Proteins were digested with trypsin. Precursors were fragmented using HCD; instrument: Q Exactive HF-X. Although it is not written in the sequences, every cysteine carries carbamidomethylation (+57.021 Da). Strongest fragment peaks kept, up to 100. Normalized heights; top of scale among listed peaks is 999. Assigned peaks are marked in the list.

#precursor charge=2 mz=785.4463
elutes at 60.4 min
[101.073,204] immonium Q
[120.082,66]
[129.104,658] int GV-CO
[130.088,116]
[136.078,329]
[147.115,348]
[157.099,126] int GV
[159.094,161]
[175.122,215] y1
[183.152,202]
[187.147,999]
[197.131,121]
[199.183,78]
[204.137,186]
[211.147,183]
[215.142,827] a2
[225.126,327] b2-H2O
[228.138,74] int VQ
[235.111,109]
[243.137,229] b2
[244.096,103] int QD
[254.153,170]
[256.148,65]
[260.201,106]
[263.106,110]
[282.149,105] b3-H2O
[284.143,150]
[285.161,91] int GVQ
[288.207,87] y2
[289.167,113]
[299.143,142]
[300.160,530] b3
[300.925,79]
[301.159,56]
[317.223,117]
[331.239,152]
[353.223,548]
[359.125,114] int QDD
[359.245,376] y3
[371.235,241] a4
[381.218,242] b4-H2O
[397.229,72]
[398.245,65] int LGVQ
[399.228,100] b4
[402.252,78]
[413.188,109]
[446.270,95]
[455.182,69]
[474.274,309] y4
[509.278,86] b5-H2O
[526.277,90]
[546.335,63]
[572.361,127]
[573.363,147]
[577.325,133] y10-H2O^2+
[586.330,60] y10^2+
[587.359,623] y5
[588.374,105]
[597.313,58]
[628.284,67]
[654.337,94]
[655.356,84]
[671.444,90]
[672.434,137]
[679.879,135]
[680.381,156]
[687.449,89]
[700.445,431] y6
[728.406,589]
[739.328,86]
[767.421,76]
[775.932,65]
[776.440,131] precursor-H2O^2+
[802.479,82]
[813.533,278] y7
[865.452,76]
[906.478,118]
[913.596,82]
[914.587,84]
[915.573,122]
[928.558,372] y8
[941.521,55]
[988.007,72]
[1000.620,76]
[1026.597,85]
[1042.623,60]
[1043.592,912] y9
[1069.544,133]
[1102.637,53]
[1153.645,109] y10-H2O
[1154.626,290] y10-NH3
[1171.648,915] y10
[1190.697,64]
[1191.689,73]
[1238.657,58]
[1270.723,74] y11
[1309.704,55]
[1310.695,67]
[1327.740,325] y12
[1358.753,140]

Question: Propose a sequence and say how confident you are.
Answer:
- ELGVQDDLILDAIR (good, 90%)

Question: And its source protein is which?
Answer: bis(5'-nucleosyl)-tetraphosphatase (symmetrical) (CKN69_12215, A0A4R9CGK7, Carnobacterium divergens), residues 103 to 116.